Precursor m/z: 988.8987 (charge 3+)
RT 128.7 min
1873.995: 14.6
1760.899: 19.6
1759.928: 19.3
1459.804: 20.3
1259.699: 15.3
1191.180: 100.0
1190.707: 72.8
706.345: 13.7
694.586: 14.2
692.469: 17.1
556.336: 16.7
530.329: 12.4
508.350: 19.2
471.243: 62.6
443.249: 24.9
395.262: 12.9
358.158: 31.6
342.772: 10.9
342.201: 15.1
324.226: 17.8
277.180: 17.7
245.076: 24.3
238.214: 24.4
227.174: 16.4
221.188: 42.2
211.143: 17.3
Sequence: LIDEIPIIALLATQ[Deamidated]AEGTTIIKDAAELK [moderate, 75%]
Observed mass: 2963.674 Da
Annotation: y12 1259.699, y14 1459.804, y17 1760.899, y18 1873.995, y23(2+) 1191.180, b2 227.174, b3 342.201, b4 471.243, y4-NH3 443.249, int(IP) 211.143, int(DE) 245.076, int(IPI) 324.226, int(IDE) 358.158, int(PIIA) 395.262, int(PIIAL) 508.350

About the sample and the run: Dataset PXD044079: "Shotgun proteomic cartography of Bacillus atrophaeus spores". This one is from Bacillus atrophaeus ATCC 9372. Conditions of this sample: strain: ATCC 9372; material: spores; extract: SDS-PAGE single band, trypsin digest. The digest was prepared with trypsin. Measured on Q Exactive HF.